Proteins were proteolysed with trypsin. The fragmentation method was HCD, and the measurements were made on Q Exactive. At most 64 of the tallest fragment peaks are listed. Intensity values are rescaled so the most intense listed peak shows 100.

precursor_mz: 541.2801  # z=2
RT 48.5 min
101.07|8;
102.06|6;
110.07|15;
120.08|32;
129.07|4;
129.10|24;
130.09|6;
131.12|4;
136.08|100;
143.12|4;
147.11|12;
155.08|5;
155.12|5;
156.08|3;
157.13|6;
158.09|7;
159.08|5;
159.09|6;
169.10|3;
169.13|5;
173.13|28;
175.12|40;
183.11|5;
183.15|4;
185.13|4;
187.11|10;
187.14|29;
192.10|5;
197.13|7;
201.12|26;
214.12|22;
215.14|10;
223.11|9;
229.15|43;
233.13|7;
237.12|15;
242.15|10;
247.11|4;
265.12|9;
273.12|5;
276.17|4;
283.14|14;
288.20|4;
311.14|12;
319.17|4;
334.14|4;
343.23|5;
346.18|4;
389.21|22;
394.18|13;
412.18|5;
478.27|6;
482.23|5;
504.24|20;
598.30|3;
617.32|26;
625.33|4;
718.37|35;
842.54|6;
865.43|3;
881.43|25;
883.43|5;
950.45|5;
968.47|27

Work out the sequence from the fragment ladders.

At charge 2+, a precursor m/z of 541.2801 gives a neutral mass of 1080.546 Da.

We read the y series from the C-terminus, starting from water plus a proton (19.018):
y1 175.12: +156.10 = R
y3 389.21: +214.09 = perhaps D + V (order unknown)
y4 504.24: +115.03 = D
y5 617.32: +113.08 = L/I
y6 718.37: +101.05 = T
y7 881.43: +163.06 = Y
y8 968.47: +87.04 = S
End of the y ladder to MH+: 113.08 = L/I

So far the sequence reads LSYTLD{214.09}R, with masses in place of the unread parts. L = Leu or Ile.

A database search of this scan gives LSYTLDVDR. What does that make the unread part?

Gap 214.09 -> VD (214.095)
Peptide mass: 1080.545 Da (calculated).

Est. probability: 99%
Explained peaks: imm. Y 136.08; y1-NH3 158.09; a2 173.13; y1 175.12; b2-H2O 183.11; internal TL-CO 187.14; internal TL-H2O 197.13; b2 201.12; internal TL 215.14; internal YT-CO 237.12; internal YT-H2O 247.11; internal YT 265.12; y2-NH3 273.12; b3-H2O 346.18; y3 389.21; y4 504.24; y5 617.32; y6 718.37; y7 881.43; y8 968.47